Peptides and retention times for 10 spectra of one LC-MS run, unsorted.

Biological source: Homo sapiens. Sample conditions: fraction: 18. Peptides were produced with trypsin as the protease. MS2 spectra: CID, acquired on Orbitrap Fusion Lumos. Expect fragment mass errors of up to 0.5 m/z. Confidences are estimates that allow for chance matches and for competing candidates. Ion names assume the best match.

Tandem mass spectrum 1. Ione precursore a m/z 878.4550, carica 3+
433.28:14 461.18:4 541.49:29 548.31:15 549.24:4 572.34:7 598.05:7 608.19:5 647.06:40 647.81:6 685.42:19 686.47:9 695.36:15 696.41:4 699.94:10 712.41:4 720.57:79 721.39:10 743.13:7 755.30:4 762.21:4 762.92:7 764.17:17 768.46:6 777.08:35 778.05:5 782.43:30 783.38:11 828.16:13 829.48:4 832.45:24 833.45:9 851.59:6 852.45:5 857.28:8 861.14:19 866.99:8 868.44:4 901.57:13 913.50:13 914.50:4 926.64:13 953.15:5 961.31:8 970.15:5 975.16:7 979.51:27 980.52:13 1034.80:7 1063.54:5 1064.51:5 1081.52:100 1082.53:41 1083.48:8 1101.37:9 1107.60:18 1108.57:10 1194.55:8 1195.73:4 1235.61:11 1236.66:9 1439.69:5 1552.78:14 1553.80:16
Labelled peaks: y2 (433.28) | y8(2+) (541.49) | y3 (548.31) | y3 iso1 (549.24) | b3 (572.34) | y9(2+) (598.05) | b9(2+) (647.06) | b4 (685.42) | b4 iso1 (686.47) | y4 (695.36) | y4 iso1 (696.41) | y11(2+) (699.94) | b10(2+) (720.57) | y12(2+) (764.17) | b11(2+) (777.08) | y5 (782.43) | y5 iso1 (783.38) | y13(2+) (828.16) | b5 (832.45) | b5 iso1 (833.45) | b13(2+) (861.14) | y14(2+) (901.57) | y6 (913.50) | y6 iso1 (914.50) | b14(2+) (926.64) | b15(2+) (970.15) | y15(2+) (975.16) | b6 (979.51) | b6 iso1 (980.52) | y8-H2O (1063.54) | y8 (1081.52) | y8 iso1 (1082.53) | b17(2+) (1101.37) | b7 (1107.60) | b7 iso1 (1108.57) | y9 (1194.55) | y9 iso1 (1195.73) | b8 (1235.61) | b8 iso1 (1236.66) | b10 (1439.69) | b11 (1552.78) | b11 iso1 (1553.80)
Matches:
1. (tmt)-ENVIFFQQGM(ox)LPAMSFDGK(tmt) 99%
Recorded at 134.5 min

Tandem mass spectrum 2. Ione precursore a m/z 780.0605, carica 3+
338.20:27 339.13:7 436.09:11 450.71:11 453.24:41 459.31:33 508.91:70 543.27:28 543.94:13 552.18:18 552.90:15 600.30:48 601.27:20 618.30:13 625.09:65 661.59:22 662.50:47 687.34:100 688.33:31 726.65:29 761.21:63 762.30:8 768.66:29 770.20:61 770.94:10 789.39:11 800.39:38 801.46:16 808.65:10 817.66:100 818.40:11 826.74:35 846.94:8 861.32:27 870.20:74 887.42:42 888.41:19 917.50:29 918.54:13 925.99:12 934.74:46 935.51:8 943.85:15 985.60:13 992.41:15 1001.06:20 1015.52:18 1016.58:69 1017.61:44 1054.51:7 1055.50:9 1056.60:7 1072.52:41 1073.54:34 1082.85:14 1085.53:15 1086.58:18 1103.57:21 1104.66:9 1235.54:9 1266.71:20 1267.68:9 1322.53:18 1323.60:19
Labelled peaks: y2 (338.20) | y3 (453.24) | y4 (600.30) | y4 iso1 (601.27) | y10(2+) (618.30) | b9-H2O(2+) (625.09) | b10(2+) (662.50) | y5 (687.34) | y5 iso1 (688.33) | b11(2+) (726.65) | b12(2+) (770.20) | b5 (789.39) | y6 (800.39) | y6 iso1 (801.46) | b13-H2O(2+) (817.66) | b13(2+) (826.74) | b14(2+) (870.20) | y7 (887.42) | y7 iso1 (888.41) | b6 (917.50) | b6 iso1 (918.54) | b15-H2O(2+) (934.74) | b16(2+) (1001.06) | y8 (1015.52) | b7 (1016.58) | b7 iso1 (1017.61) | y9-H2O (1054.51) | y9-NH3 (1055.50) | y9-NH3 iso1 (1056.60) | y9 (1072.52) | y9 iso1 (1073.54) | b17(2+) (1082.85) | b8-H2O (1085.53) | b8-NH3 (1086.58) | b8 (1103.57) | b8 iso1 (1104.66) | y10 (1235.54) | b9 (1266.71) | b9 iso1 (1267.68) | y11 (1322.53) | b10 (1323.60)
Matches:
1. (tmt)-FLGNQQVSYGQSLSFDYR 99%
Recorded at 107.1 min

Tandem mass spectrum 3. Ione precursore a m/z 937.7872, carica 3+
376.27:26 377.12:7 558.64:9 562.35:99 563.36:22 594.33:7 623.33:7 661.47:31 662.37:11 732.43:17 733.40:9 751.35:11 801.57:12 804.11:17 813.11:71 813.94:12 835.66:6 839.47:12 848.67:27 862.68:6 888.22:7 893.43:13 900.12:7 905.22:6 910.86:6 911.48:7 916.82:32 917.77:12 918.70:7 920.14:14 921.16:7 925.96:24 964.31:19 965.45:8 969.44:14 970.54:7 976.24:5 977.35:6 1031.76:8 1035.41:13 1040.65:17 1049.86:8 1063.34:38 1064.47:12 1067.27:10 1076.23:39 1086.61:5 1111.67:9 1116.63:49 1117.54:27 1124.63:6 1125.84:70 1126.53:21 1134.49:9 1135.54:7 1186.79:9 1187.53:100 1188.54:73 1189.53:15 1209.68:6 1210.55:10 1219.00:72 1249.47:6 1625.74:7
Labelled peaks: y1 (376.27) | y2 (562.35) | y2 iso1 (563.36) | b8(2+) (594.33) | b3 (623.33) | y3 (661.47) | y3 iso1 (662.37) | y4 (732.43) | b4 (751.35) | b12(2+) (801.57) | y12-H2O(2+) (804.11) | y12(2+) (813.11) | y13-H2O(2+) (839.47) | y13(2+) (848.67) | b14-H2O(2+) (893.43) | b6 (969.44) | b6 iso1 (970.54) | b16(2+) (1040.65) | b17(2+) (1076.23) | b18-H2O(2+) or b7 (1116.63) | b18(2+) (1125.84) | b8 (1187.53) | b8 iso1 (1188.54) | y8 (1210.55) | b19(2+) (1219.00)
Matches:
1. (tmt)-FM(ox)VQSMFAPTDTSDM(ox)EAVWK(tmt) 95%
Recorded at 126.8 min

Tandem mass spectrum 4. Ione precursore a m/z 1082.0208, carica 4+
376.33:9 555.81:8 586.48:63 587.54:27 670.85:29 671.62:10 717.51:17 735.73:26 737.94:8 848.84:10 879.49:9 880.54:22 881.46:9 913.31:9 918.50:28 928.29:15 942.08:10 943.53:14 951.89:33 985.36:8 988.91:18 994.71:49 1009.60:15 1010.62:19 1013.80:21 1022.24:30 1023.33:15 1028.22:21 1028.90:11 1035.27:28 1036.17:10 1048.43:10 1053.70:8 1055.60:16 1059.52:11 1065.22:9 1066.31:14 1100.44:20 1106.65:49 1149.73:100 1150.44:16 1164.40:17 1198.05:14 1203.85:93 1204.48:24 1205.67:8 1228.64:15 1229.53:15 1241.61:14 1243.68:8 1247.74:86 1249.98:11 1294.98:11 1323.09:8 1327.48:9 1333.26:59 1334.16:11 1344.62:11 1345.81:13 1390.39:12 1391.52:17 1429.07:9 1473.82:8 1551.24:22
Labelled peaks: y1 (376.33) | y3 (586.48) | y3 iso1 (587.54) | b8(2+) (670.85) | y4 (717.51) | b9(2+) (735.73) | b11(2+) (848.84) | y5 (880.54) | y5 iso1 (881.46) | b12(2+) (913.31) | b21(3+) (951.89) | b22(3+) (994.71) | y6 (1009.60) | b14(2+) (1035.27) | b25(3+) (1106.65) | b16(2+) (1164.40) | b27(3+) (1203.85) | b17(2+) (1228.64) | y8 (1243.68) | b19(2+) (1323.09) | y30(3+) (1333.26) | y9 (1344.62) | b20(2+) (1391.52) | y22(2+) (1429.07) | y10 (1473.82)
Matches:
1. (tmt)-VPVVK(tmt)EDDEPEEEDEEEMGHAETYAEYMPIK(tmt) 99%
Recorded at 104.4 min

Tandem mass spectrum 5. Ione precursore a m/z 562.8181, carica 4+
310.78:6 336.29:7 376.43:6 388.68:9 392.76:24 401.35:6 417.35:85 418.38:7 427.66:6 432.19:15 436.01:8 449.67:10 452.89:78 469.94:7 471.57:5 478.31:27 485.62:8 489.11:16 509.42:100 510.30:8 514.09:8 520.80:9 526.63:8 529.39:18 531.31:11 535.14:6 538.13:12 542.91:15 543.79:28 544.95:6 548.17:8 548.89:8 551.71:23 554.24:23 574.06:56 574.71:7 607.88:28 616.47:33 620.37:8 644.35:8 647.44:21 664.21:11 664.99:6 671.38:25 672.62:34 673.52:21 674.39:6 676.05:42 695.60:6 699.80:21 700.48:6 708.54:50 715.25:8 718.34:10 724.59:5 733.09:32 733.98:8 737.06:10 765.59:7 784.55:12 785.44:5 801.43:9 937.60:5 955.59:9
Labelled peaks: y3(2+) (310.78) | y1 (376.43) | y5(2+) (417.35) | y9(3+) (432.19) | y6(2+) (452.89) | y11(3+) (489.11) | y7(2+) (509.42) | b8-H2O(2+) (542.91) | b8(2+) (551.71) | y8(2+) (574.06) | b9(2+) (616.47) | y3 (620.37) | y9(2+) (647.44) | b4 (671.38) | b10(2+) (672.62) | y10(2+) (676.05) | b11(2+) (708.54) | y11(2+) (733.09) | b12(2+) (737.06) | b5 (784.55) | b5 iso1 (785.44) | b7 (955.59)
Matches:
1. (tmt)-ALEQLNGFELAGRPM(ox)K(tmt) 99%
Recorded at 93.3 min

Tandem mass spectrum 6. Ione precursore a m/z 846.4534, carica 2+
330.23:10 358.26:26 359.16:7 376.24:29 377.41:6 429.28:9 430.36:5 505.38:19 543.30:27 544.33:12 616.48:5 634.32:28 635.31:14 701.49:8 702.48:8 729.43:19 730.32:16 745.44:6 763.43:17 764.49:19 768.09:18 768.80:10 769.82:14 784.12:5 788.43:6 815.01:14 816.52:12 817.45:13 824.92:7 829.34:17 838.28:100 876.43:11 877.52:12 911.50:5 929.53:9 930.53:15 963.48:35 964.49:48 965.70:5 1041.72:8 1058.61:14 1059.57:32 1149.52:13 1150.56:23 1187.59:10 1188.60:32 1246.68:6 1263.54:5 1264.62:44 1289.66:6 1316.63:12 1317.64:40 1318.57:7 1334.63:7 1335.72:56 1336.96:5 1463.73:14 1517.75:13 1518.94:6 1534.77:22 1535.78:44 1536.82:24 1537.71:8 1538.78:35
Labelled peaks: a1 (330.23) | b1 (358.26) | y1 (376.24) | y1 iso1 (377.41) | b2 (429.28) | y2 (505.38) | b3 (543.30) | b3 iso1 (544.33) | y3-H2O (616.48) | y3 (634.32) | y3 iso1 (635.31) | a4 (701.49) | b4 (729.43) | y4-H2O (745.44) | y4 (763.43) | a5 (788.43) | b5 (816.52) | precursor-NH3(2+) (838.28) | y5 (876.43) | b6-H2O (911.50) | b6 (929.53) | y6 (963.48) | b7 (1058.61) | y7 (1149.52) | b8 (1187.59) | y8-NH3 (1246.68) | y8 (1263.54) | b9 (1316.63) | y9-NH3 (1317.64) | y9-NH3 iso1 (1318.57) | y9 (1334.63)
Matches:
1. (tmt)-QANWSLEEEK(tmt) 99%
Recorded at 66.7 min

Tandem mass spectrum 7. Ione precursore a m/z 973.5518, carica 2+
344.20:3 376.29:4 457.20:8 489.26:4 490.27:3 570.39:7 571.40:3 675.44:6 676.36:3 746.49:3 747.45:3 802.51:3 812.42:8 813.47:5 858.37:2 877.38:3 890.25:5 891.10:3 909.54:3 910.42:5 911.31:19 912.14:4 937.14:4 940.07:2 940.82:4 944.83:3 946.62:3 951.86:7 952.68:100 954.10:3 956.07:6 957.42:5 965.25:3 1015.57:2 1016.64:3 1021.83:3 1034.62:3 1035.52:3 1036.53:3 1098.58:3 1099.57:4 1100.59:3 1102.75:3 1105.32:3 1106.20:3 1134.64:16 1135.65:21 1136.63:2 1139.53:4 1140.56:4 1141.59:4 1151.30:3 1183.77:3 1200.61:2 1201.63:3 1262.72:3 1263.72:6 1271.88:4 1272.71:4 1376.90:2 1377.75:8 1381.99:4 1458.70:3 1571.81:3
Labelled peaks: b3 (344.20) | y1 (376.29) | b4 (457.20) | y2 (489.26) | b5 (570.39) | b5 iso1 (571.40) | y3 (675.44) | y3 iso1 (676.36) | y4 (746.49) | b7 (812.42) | b7 iso1 (813.47) | y7 (1134.64) | b10 (1200.61) | y8 (1262.72)
Matches:
1. (ac)-STLLINQPQYAWLK(tmt) 99%
Recorded at 138.7 min

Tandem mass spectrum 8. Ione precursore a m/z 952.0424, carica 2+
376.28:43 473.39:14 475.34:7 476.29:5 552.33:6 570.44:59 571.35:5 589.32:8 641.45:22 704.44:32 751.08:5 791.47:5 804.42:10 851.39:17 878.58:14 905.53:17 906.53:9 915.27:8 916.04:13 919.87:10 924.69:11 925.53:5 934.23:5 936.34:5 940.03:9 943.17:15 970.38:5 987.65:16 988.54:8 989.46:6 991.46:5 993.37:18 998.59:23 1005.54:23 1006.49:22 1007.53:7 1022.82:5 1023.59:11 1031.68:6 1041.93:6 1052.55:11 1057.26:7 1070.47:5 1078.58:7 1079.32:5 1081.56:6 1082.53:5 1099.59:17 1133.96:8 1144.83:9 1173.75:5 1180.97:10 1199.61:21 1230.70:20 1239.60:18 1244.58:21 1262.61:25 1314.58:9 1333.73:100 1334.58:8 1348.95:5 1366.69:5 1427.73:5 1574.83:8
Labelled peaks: y1 (376.28) | y2 (473.39) | b2 (476.29) | y3-H2O (552.33) | y3 (570.44) | b3 (589.32) | y4 (641.45) | b4 (704.44) | y5 (804.42) | b5 (851.39) | y6 (905.53) | y6 iso1 (906.53) | precursor-H2O(2+) (943.17) | b6 (998.59) | y7 (1052.55) | b7-H2O (1081.56) | b7 (1099.59) | y8 (1199.61) | b8-H2O (1244.58) | b8 (1262.61) | y9 (1314.58) | b9 (1333.73) | b9 iso1 (1334.58) | y10 (1427.73) | y11 (1574.83)
Matches:
1. (tmt)-VFLDFFTYAPPK(tmt) 99%
Recorded at 155.8 min

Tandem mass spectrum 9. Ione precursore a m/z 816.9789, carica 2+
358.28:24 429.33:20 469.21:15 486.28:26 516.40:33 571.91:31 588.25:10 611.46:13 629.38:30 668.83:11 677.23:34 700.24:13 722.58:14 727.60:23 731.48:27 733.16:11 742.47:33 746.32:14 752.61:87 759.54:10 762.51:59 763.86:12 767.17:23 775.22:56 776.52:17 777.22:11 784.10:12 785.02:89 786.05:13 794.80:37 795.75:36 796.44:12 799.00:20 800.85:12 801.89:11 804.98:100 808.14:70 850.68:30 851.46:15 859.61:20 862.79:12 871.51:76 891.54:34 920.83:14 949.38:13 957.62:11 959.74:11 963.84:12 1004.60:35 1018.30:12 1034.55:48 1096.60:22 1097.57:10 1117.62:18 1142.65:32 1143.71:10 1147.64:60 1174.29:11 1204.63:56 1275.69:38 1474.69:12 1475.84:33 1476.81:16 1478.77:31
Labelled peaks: b1 (358.28) | b2 (429.33) | y4-NH3 (469.21) | y4 (486.28) | b3 (516.40) | b4-H2O (611.46) | b4 (629.38) | b5 (742.47) | y6 (762.51) | precursor-H2O(2+) (808.14) | b6 (871.51) | y7 (891.54) | y8 (1004.60) | b7 (1034.55) | y9 (1117.62) | b8 (1147.64) | y10 (1204.63) | y11 (1275.69)
Matches:
1. (tmt)-QASIIEYLPTLR 99%
Recorded at 119.3 min

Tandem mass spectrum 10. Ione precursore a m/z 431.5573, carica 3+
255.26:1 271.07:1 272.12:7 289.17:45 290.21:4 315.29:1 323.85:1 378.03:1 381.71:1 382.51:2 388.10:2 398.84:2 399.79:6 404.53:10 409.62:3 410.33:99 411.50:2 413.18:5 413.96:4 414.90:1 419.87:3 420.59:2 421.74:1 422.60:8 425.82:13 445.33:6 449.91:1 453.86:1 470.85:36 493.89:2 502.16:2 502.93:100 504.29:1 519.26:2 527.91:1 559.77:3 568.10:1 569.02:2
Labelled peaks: y2-NH3 (272.12) | y2 (289.17) | y3 (404.53) | precursor-H2O(3+) (425.82) | b6(2+) (502.93) | y4 (519.26) | b7(2+) (559.77)
Matches:
1. (tmt)-RLM(ox)QDDNR 99%
Recorded at 10.9 min